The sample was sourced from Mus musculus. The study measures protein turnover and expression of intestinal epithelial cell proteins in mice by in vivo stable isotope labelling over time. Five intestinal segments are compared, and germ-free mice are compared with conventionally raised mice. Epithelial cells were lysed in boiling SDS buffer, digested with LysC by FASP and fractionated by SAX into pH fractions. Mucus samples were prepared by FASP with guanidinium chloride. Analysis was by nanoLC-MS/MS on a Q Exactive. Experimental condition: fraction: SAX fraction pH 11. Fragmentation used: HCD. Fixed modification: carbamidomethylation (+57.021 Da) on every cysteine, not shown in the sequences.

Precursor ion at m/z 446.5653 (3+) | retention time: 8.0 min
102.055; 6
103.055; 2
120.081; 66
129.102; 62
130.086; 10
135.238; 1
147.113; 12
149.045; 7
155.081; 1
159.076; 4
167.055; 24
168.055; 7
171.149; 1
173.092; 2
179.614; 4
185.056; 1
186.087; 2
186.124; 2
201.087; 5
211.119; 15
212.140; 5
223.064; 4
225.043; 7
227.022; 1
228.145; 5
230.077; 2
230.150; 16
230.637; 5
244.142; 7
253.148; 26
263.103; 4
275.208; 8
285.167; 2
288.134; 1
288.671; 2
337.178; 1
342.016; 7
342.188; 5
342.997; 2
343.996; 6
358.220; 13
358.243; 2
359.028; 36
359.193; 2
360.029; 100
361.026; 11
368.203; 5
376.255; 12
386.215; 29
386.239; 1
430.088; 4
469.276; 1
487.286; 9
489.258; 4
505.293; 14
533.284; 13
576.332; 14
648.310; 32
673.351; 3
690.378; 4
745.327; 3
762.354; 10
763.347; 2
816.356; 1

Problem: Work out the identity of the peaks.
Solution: 120.081 Imm-F; 129.102 y1-H2O; 648.310 b6; 386.215 b4; 230.150 TK internal; 211.119 b2-NH3; 505.293 y4; 576.332 y5; 533.284 b5; 358.220 a4; 147.113 y1; 376.255 y3; 130.086 y1-NH3; 762.354 b7; 487.286 y4-H2O; 275.208 y2; 102.055 Imm-E; 228.145 b2; 212.140 TK-H2O internal; 201.087 AE internal; 368.203 b4-H2O; 159.076 GT internal; 690.378 y6; 263.103 FD internal; 673.351 y6-NH3; 745.327 b7-NH3; 230.077 DN internal; 173.092 AE-CO internal; 359.193 ETK internal; 288.671 y5++; 285.167 b3; 358.243 y3-H2O; 186.087 NA internal; 337.178 y6-NH3++; 816.356 b8-NH3

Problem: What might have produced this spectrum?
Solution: ARGTFDNAETKK (confidence 99%)

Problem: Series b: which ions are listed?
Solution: b2, b3, b4, b5, b6 and b7.

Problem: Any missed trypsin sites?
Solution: Missed cleavage count: 2; located after R2 and K11.